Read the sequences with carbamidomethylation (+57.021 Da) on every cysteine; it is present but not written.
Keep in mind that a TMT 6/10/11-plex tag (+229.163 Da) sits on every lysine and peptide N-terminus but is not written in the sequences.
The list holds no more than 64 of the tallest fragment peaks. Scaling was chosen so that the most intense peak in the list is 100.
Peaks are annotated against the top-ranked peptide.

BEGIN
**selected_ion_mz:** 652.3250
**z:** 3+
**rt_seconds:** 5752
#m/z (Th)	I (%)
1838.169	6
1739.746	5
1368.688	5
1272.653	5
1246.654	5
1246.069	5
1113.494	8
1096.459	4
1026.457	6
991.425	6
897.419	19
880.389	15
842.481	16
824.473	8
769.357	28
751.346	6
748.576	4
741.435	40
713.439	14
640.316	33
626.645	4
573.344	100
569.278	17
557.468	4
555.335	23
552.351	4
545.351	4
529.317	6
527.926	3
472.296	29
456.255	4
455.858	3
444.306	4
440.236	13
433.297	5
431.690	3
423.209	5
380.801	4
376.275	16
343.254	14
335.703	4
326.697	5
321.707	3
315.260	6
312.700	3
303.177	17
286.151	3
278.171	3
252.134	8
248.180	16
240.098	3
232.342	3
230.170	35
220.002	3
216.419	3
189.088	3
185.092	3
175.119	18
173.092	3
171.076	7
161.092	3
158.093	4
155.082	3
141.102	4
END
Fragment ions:
y1 +R	175.119
y2 +Q	303.177
y3 +H	440.236
y4 +E	569.278
y5 +A	640.316
y6 +E	769.357
y7 +Q	897.419
y8 +E	1026.457
y9 +S	1113.494
b1 +L	343.254
b2 +E	472.296
b3 +T	573.344
b5 +PA	741.435
b6 +T	842.481
y1-NH3	158.093
y2-NH3	286.151
y3-NH3	423.209
y6-H2O	751.346
y7-NH3	880.389
y9-NH3	1096.459
b3-H2O	555.335
b6-H2O	824.473
b11-H2O	1368.688
a1	315.260
a2	444.306
a3	545.351
a5	713.439
internal AT-H2O	155.082
internal TS-CO	161.092
internal TS-H2O	171.076
internal AT	173.092
internal TS	189.088
cleaved tag	230.170
Putative peptide: LETPATSEQEAEHQR
Estimated confidence: 99%
Mods: only the fixed ones
Chemical formula: C78[13C]4H132N23[15N]O31
Error: -3.2 ppm
Intensity explained: 77%
Backbone bonds with an ion: 13 of 14
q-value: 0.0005
Species: Homo sapiens
Measured neutral mass: 1953.953 Da
Termini: one end was not made by the enzyme
Residues the ladder does not order: P4-A5

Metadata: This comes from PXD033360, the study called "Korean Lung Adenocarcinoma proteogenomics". The sample comes from Homo sapiens. Recorded for this sample: material: lung tissue; clinical group: never-smoker lung adenocarcinoma without EGFR or ALK alteration; extract: tryptic peptides, high-pH reversed-phase fraction, global proteome; fraction: 13. Protease for the digest: trypsin. Acquisition: HCD on Q Exactive.